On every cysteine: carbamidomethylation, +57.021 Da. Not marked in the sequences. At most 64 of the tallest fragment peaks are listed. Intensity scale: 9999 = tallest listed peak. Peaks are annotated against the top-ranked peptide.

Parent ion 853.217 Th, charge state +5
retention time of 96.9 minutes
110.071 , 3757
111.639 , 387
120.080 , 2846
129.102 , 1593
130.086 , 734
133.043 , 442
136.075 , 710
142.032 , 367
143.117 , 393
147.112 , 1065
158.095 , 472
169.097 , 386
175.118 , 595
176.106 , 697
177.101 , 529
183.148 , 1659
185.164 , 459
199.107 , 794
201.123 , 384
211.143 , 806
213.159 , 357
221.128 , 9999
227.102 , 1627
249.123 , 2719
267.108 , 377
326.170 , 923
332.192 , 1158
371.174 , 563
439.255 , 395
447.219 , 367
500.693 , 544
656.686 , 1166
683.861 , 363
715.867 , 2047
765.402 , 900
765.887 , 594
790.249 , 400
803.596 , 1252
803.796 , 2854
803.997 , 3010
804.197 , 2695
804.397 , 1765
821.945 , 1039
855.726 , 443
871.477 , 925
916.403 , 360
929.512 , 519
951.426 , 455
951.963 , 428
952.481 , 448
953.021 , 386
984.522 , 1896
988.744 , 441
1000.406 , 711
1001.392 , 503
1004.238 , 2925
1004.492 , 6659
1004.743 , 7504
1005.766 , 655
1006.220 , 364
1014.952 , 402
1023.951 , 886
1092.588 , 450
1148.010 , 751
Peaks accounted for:
imm. H	110.071
imm. F	120.080
y1-H2O	129.102
y1-NH3	130.086
imm. C(cam)	133.043
y1	147.112
a2	221.128
b2	249.123
internal-PEV	326.170
y3	332.192
internal-PLC	371.174
internal-PEVL	439.255
y4	447.219
y17+++	656.686
y12++	715.867
y13++	765.402
y35^5	803.596
y35^5 isotope	803.796
y35^5 2nd isotope	803.997
y35^5 3rd isotope	804.197
y14++	821.945
y15++	871.477
y17++	984.522
b20++	1148.010
Interpretation: TFPLCFDDHDPAVIHENASQPEVLVPIRLDM[Oxidation]EIDGQK - 0.90
Elemental formula: C187H289N49O61S2
Explained intensity: 53%
Protein match: SWI/SNF-related matrix-associated actin-dependent regulator of chromatin subfamily B member 1 (SMARCB1, Q12824)
Protein positions: 163-199
Organism: Homo sapiens
Residues whose order the peaks leave open: T1-F2, P3-Q20, P21-E22, P26-I33, G35-Q36

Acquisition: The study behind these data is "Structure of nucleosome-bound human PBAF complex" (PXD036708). The sample comes from Homo sapiens. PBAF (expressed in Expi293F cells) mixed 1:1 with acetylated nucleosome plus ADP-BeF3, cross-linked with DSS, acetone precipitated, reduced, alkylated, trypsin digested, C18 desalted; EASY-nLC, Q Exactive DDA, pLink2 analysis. Sample conditions: strain: Expi293F; material: purified recombinant PBAF complex bound to acetylated nucleosome; treatment: DSS cross-linking with ADP-BeF3. Proteins were proteolysed with trypsin. Which instrument and fragmentation? Q Exactive and HCD.